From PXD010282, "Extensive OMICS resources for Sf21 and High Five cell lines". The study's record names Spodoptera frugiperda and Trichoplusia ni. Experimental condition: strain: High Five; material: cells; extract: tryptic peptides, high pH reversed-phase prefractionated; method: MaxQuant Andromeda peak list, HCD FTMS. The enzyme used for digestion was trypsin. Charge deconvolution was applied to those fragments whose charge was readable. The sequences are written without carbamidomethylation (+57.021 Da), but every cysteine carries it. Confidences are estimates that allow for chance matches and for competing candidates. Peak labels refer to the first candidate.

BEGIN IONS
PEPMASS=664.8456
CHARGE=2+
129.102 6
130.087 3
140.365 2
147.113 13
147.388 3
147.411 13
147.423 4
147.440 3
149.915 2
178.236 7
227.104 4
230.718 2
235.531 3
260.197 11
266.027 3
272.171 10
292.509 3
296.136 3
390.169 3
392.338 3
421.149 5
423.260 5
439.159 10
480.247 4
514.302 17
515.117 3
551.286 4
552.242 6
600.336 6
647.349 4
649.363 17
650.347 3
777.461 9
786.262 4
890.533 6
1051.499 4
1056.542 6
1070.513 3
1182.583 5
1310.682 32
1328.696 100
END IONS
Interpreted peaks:
147.113: y(1)
260.197: y(2)
423.260: y(3)
649.363: y(5)
777.461: y(6)
890.533: y(7)
514.302: y(8)(2+)
600.336: y(10)(2+)
439.159: b(4)
552.242: b(5)
1182.583: b(10)
129.102: y(1)-H2O
130.087: y(1)-NH3
421.149: b(4)-H2O
1051.499: b(9)-H2O
1328.696: parent
390.169: internal PEY
ID: EGDHLKPEYLK - 0.99
Modifications: none
Monoisotopic mass: 1327.6772 Da
Precursor error: -0.4 ppm
Explained intensity: 64%
Backbone bonds with an ion: 8 of 10
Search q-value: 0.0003
Protein: Glutathione S-transferase 1-1-like (LOC113497008, A0A7E5VV92)
Measured neutral mass: 1327.677 Da